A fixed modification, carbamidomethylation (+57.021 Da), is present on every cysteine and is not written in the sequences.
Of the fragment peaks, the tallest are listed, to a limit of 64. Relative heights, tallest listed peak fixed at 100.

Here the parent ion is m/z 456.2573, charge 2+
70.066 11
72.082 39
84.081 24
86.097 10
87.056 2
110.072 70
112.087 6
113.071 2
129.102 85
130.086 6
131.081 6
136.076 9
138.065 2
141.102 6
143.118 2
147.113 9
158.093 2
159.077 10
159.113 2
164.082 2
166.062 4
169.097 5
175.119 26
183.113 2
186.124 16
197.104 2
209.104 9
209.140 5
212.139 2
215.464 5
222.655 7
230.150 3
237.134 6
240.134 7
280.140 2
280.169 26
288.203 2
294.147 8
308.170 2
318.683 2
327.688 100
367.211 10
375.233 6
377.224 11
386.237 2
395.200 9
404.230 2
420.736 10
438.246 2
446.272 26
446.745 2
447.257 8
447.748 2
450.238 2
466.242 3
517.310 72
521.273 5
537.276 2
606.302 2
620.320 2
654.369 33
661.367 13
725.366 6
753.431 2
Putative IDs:
- ASVHAASLR 99%
Modified residues: none; Theoretical neutral mass: 910.4985 Da; Share of listed intensity explained: 65%; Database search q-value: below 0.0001; From protein: Quinone oxidoreductase (FRAAL6600, Q0RBG3); Protein's organism: Frankia alni; Precursor neutral mass: 910.500 Da; Order taken from the database: none
Peak assignments:
72.082 → immonium V
86.097 → immonium L/I
110.072 → immonium H
112.087 → immonium R-17
131.081 → a2
158.093 → y1-17
159.077 → b2
175.119 → y1
209.104 → int(HA)
209.140 → int(VH-28)
230.150 → a3
237.134 → int(VH)
240.134 → b3-18
280.140 → int(HAA)
288.203 → y2
308.170 → int(VHA)
318.683 → y6-18^2
327.688 → y6^2
367.211 → a4
375.233 → y3
377.224 → y7^2
395.200 → b4
420.736 → y8^2
438.246 → a5
446.272 → y4
447.257 → parent-18^2
447.748 → parent-17^2
466.242 → b5
517.310 → y5
537.276 → b6
606.302 → b7-18
654.369 → y6
753.431 → y7

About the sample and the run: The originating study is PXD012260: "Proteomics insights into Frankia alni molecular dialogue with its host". The analysed material came from Frankia alni ACN14a. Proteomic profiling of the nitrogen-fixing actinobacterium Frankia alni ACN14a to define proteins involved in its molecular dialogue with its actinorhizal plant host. Sample details: strain: ACN14a. Enzyme: trypsin. Instrument | Q Exactive.